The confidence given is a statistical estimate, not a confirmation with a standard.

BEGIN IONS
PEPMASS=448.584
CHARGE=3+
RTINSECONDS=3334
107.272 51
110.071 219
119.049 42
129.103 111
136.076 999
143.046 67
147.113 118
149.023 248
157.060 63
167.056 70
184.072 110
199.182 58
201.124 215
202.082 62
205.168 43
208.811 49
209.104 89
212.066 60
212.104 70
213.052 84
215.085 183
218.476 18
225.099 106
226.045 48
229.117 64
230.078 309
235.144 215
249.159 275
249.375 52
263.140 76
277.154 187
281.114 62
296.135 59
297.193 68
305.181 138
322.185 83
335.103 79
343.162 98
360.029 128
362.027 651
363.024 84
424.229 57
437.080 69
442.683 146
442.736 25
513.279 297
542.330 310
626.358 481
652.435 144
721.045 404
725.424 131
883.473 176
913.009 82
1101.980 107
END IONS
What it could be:
  NDILYVLAHSAK, 99%
Matched intensity: 43%; Bond coverage: 7 of 11; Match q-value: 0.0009; Precursor neutral mass: 1342.730 Da
Marked peaks: 147.113 [y1]; 305.181 [y3]; 513.279 [y5]; 626.358 [y6]; 725.424 [y7]; 230.078 [b2]; 343.162 [b3]; 129.103 [y1-H2O]; 201.124 [y2-NH3]; 424.229 [y4-H2O]; 212.066 [b2-H2O]; 213.052 [b2-NH3]; 202.082 [a2]; 296.135 [AHS internal]; 322.185 [LAH internal]; 110.071 [imm. H]; 136.076 [imm. Y]

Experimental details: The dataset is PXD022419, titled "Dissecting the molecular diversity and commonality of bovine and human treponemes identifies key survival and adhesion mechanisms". Sample conditions: material: cell pellet. For digestion, trypsin was used. Measured on Q Exactive.